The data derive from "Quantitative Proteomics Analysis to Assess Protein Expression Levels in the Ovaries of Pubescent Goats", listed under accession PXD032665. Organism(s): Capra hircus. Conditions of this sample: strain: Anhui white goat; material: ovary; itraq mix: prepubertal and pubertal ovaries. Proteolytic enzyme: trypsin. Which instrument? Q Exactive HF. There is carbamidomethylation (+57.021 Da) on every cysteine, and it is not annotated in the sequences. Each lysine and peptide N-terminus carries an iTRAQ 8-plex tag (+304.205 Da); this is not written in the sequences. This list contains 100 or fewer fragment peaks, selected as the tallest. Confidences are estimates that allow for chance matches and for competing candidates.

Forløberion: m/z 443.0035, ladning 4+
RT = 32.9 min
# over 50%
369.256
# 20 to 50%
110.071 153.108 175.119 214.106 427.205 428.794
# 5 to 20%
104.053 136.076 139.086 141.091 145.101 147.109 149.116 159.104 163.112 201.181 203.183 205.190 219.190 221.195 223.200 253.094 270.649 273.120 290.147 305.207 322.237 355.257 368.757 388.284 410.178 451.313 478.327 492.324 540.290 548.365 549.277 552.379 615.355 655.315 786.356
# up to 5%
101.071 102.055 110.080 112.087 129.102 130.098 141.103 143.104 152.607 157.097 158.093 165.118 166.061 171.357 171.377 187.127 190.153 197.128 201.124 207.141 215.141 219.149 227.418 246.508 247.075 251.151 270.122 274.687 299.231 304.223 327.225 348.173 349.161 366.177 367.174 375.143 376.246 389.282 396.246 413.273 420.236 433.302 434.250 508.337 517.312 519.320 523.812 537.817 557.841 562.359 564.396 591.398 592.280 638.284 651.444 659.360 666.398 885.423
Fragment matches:
175.119  y1 +R
290.147  y2 +D
427.205  y3 +H
214.106  y3(2+)
540.290  y4 +I
270.649  y4(2+)
655.315  y5 +D
786.356  y6 +M
885.423  y7 +V
369.256  b1(2+) +K
492.324  b3(2+) +FV
557.841  b4(2+) +M
615.355  b5(2+) +D
158.093  y1-NH3
273.120  y2-NH3
410.178  y3-NH3
638.284  y5-NH3
247.075  MD internal
251.151  IH internal
253.094  HD internal
366.177  DIH internal
104.053  Imm-M
110.071  Imm-H
112.087  Imm-R-NH3
Proposed sequence: KFVMDIHDR
Confidence: near certain
Calculated mass: 1767.9915 Da
Mass error: -3.7 ppm
Share of listed intensity explained: 46%
Bond coverage: 8 of 8
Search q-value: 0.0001
Stretches of unproven order: none